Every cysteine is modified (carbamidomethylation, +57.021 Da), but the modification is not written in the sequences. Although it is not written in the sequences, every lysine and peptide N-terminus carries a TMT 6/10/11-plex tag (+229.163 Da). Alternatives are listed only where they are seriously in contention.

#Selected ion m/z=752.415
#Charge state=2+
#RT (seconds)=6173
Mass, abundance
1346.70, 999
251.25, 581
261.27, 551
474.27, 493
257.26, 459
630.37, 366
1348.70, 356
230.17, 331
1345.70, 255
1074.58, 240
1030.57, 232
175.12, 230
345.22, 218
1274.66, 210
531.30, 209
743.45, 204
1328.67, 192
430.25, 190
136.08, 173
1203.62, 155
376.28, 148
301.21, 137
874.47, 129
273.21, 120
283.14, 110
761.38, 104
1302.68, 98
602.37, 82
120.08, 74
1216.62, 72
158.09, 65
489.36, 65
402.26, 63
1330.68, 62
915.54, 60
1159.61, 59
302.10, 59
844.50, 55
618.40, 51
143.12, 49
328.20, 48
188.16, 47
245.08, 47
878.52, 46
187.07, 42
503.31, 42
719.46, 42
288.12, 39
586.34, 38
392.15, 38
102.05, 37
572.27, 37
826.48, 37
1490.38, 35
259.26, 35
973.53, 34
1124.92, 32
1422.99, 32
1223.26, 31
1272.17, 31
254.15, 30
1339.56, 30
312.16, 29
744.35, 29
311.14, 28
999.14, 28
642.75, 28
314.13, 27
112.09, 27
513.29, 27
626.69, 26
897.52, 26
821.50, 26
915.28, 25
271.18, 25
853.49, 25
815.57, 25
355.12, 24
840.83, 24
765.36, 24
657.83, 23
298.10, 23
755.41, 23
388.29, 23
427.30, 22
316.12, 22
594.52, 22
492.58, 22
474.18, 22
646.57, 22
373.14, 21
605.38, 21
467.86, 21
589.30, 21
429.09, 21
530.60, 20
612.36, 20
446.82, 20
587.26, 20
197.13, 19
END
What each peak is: 175.12 is y1, 345.22 is y3, 474.27 is y4, 589.30 is y5, 761.38 is y7, 874.47 is y8, 973.53 is y9, 1074.58 is y10, 1203.62 is y11, 301.21 is b1, 430.25 is b2, 531.30 is b3, 630.37 is b4, 743.45 is b5, 844.50 is b6, 915.54 is b7, 1030.57 is b8, 1159.61 is b9, 1216.62 is b10, 158.09 is y1-NH3, 271.18 is y2-NH3, 328.20 is y3-NH3, 572.27 is y5-NH3, 744.35 is y7-NH3, 513.29 is b3-H2O, 612.36 is b4-H2O, 826.48 is b6-H2O, 897.52 is b7-H2O, 273.21 is a1, 402.26 is a2, 503.31 is a3, 602.37 is a4, 288.12 is int TAD, 298.10 is int ADE-H2O, 302.10 is int DEG, 316.12 is int ADE, 373.14 is int ADEG, 102.05 is imm E, 112.09 is imm R-NH3, 230.17 is cleaved tag
First choice: AETVITADEGIR 0.99
Elemental formula: C61[13C]4H111N16[15N]O23
Theoretical neutral mass: 1502.8143 Da
Explained intensity: 44%
Bonds covered: 11 of 11
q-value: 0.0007
Protein: Acetyl-coenzyme A synthetase (MGAL_10B012949, A0A8B6CTX1)
Protein positions: 214-225
Stretches of unproven order: none

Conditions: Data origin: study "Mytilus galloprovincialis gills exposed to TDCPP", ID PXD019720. The material is from Mytilus galloprovincialis. Sample details: run type: fraction series; material: gills; mixed conditions: control, solvent control (acetone) and TDCPP 10 µg/L at 7 and 28 days; extract: high pH reversed-phase peptide fraction; fraction: fraction 1. Enzymatic digestion was performed using trypsin. Acquisition instrument: LTQ Orbitrap Elite.